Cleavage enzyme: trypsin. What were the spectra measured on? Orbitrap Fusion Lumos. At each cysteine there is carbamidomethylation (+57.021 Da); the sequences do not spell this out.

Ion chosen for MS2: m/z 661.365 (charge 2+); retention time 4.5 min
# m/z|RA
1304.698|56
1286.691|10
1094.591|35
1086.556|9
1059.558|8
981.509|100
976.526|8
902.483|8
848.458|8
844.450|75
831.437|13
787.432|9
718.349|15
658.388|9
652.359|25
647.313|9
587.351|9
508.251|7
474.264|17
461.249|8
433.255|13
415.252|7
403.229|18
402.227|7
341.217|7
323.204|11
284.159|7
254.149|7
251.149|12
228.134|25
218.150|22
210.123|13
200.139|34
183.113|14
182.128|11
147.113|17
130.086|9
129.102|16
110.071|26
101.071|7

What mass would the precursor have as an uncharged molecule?
1320.715 Da, from (m/z − 1.00728) × 2.

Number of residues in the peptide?
Peptide length = 13 residues.

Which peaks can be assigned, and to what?
y(1)+ (147.113), y(2)+ (218.150), y(4)+ (403.229), y(5)+ (474.264), y(6)+ (587.351), y(7)+ (658.388), y(8)+ (787.432), y(9)+ (844.450), y(10)+ (981.509), y(11)+ (1094.591), b(2)+ (228.134), b(3)+ (341.217), b(8)+ (848.458), b(10)+ (976.526), y(1)-H2O+ (129.102), y(1)-NH3+ (130.086), b(2)-H2O+ (210.123), b(3)-H2O+ (323.204), b(4)-NH3+ (461.249), b(6)-NH3+ (647.313), b(7)-NH3+ (718.349), b(8)-NH3+ (831.437), b(11)-H2O+ (1086.556), a(1)+ (101.071), a(2)+ (200.139), p-H2O++ (652.359), int. LH (251.149), immonium H (110.071)

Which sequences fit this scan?
1. QVLHGEALAGQAK [very high]

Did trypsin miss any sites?
None were missed.

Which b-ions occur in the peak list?
b2, b3, b8 and b10.

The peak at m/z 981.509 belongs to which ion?
The peak at m/z 981.509 comes from y(10)+, that is, the last 10 residues (HGEALAGQAK), charge 1+.